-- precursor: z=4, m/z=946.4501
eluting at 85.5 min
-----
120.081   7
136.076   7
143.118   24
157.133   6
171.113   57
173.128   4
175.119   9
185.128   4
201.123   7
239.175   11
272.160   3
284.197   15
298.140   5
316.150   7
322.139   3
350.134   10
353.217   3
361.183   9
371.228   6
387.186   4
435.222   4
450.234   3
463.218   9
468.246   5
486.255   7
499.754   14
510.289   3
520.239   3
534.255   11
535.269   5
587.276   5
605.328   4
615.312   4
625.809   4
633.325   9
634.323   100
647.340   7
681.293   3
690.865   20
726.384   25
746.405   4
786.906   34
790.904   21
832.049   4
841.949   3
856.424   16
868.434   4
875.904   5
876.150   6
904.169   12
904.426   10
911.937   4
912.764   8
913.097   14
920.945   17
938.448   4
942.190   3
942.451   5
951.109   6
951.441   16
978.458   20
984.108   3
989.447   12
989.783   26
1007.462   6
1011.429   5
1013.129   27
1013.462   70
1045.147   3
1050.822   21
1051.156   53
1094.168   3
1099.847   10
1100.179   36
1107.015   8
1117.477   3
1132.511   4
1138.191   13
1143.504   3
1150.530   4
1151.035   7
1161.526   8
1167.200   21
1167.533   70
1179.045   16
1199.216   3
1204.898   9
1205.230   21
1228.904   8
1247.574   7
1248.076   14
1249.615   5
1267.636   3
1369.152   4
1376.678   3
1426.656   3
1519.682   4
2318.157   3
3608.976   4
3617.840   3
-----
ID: VALSDFLADDK[GG]HGSWADEMEALPTAPASRPEGER
Est. probability: 99%
Backbone bonds with an ion: 25 of 33 | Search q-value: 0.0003 | Protein: FOG: RRM domain (A0A0F7STR0) | Residues: 11-44 | Species: Phaffia rhodozyma | Residues the ladder does not order: V1-A2, W15-A16, P23-T24, P26-R29, P30-E31, G32-E33
Fragment matches: immonium F = 120.08, a2 = 143.12, AL-CO internal = 157.13, b2 = 171.11, LS-CO internal = 173.13, y1 = 175.12, AL internal = 185.13, LS internal = 201.12, ALS internal = 272.16, b3 = 284.20, LSD-H2O internal = 298.14, LSD internal = 316.15, SDF internal = 350.13, b4-H2O = 353.22, y3 = 361.18, b4 = 371.23, ALSD internal = 387.19, LSDF internal = 463.22, b5-H2O = 468.25, b5 = 486.26, y9 2+ = 499.75, y10 2+ = 535.27, y5 = 587.28, a6 = 605.33, b6-H2O = 615.31, y12-NH3 2+ = 625.81, b6 = 633.33, y12 2+ = 634.32, y13 2+ = 690.87, y14 2+ = 726.38, b7 = 746.41, y15 2+ = 790.90, y23 3+ = 832.05, y16 2+ = 856.42, y17-H2O 2+ = 911.94, y24 3+ = 912.76, y24 3+ 13C = 913.10, y17 2+ = 920.95, p-NH3 4+ = 942.19, y25 3+ = 951.11, y25 3+ 13C = 951.44, y18 2+ = 978.46, y26 3+ = 989.45, y26 3+ 13C = 989.78, y27 3+ = 1013.13, y27 3+ 13C = 1013.46, y28 3+ = 1050.82, y28 3+ 13C = 1051.16, y29 3+ = 1099.85, y29 3+ 13C = 1100.18, y20 2+ = 1107.02, y30 3+ = 1138.19, y21 2+ = 1150.53, y21 2+ 13C = 1151.04, y31 3+ = 1167.20, y31 3+ 13C = 1167.53, y22 2+ = 1179.05, y32 3+ = 1204.90, y32 3+ 13C = 1205.23, y23 2+ = 1247.57, y23 2+ 13C = 1248.08, y12 = 1267.64

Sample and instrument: This sample is of Phaffia rhodozyma origin. The sample: strain: CBS 6938; material: cells; time: 12 h culture; extract: K-ε-GG ubiquitin remnant peptide enrichment. Protein digestion was performed with trypsin. Spectra from Q Exactive HF-X, fragmentation method HCD.